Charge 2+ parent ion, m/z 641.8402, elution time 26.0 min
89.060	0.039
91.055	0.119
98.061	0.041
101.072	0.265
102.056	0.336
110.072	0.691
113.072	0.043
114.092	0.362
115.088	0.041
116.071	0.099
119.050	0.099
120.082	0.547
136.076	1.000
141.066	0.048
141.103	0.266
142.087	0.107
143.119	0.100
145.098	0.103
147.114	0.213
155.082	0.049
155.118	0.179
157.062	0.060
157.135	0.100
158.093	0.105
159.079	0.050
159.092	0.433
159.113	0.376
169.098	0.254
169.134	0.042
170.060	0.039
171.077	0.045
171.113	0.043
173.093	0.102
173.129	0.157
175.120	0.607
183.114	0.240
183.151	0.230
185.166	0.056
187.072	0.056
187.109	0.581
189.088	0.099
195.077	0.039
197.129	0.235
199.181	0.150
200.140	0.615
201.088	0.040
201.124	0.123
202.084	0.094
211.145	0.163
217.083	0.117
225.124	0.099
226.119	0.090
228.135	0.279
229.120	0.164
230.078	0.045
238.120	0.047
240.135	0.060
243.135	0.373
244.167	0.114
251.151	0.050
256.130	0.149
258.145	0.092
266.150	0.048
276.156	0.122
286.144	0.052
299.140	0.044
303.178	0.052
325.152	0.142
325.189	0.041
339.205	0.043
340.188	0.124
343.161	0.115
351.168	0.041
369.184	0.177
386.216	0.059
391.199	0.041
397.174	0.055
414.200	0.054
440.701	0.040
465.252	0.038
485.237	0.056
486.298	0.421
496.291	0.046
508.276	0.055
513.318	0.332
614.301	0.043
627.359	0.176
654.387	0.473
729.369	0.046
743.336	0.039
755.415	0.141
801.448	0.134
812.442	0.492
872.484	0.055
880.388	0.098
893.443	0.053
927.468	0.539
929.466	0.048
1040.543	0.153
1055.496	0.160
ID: ELLDGGANPLQR (0.99)
PTMs: none | Formula: C54H91N17O19 | Cleavages seen: 8 of 11 | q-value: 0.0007 | Protein: Mitochondrial disaggregase (CLPB, Q9H078) | Position in protein: 284-295 | Taxon: Homo sapiens | Stretches of unproven order: E1-L2, G6-A7, P9-L10
Ion assignments: 175.120 is y1, 927.468 is y9, 812.442 is y8, 243.135 is b2, 102.056 is a1, 513.318 is y4, 101.072 is immonium Q, 627.359 is y5, 1040.543 is y10, 755.415 is y7, 343.161 is int(LDGG), 158.093 is y1-NH3, 225.124 is b2-H2O, 303.178 is y2, 496.291 is y4-NH3, 230.078 is int(DGG), 339.205 is int(PLQ), 325.189 is int(NPL)

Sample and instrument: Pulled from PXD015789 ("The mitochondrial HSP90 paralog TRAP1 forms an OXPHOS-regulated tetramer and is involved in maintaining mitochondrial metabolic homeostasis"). Sample species: Homo sapiens. The study maps the interactome of the mitochondrial HSP90 paralog TRAP1 in HEK293T cells to see how its ATPase activity affects binding to mitochondrial proteins. Wild-type TRAP1 and ATPase mutants (low-activity E115A/R402A, hyperactive ΔStrap), plus GST-tagged TRAP1 and GST alone, were used as baits on mitochondrial lysates. Triplicate pull-downs were compared with duplicate controls. HEK293T cells transfected with TRAP1 constructs; mitochondrial lysate immunoprecipitation; SDS-PAGE (4-12%), in-gel trypsin digestion of two fractions; nanoLC (UltiMate 3000, PicoFrit, 3-36% acetonitrile gradient) on Q Exactive. Recorded for this sample: strain: HEK293T; material: mitochondrial lysate pull-down; treatment: bait: TRAP1 wild type. Enzymatic digestion was performed using trypsin. Acquisition details: instrument Q Exactive, fragmentation HCD.